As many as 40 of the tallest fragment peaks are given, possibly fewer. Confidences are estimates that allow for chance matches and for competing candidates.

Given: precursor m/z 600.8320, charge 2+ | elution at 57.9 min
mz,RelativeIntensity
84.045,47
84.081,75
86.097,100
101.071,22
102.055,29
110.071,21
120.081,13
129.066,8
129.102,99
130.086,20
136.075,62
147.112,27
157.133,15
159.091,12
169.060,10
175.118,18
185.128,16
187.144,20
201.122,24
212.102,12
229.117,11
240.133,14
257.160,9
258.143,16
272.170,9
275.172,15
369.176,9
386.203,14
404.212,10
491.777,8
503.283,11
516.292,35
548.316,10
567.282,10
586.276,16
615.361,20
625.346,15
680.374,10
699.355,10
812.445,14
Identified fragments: 147.112 -> y_1, 275.172 -> y_2, 404.212 -> y_3, 503.283 -> y_4, 129.102 -> y_1-H2O, 130.086 -> y_1-NH3, 257.160 -> y_2-H2O, 258.143 -> y_2-NH3, 386.203 -> y_3-H2O, 212.102 -> b_2-H2O, 567.282 -> b_5-H2O, 680.374 -> b_6-H2O, 101.071 -> a_1, 84.045 -> imm E-H2O, 84.081 -> imm K-NH3, 86.097 -> imm L/I, 102.055 -> imm E
Possible sequences: {"QTIQNIVEQK": "90%"}
Calculated monoisotopic mass: 1199.6510 Da | Precursor mass error: -1.3 ppm | Explained intensity: 57% | Cleavages seen: 4 of 9 | Species: Mytilus edulis

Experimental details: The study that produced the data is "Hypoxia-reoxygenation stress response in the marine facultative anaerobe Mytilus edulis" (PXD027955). The sample was sourced from Mytilus edulis. The sample: material: digestive gland mitochondria; extract: phosphoprotein enrichment; treatment: hypoxia-reoxygenation (10 min anoxia, 15 min reoxygenation). Cleavage enzyme: trypsin. Note that the instrument was Q Exactive.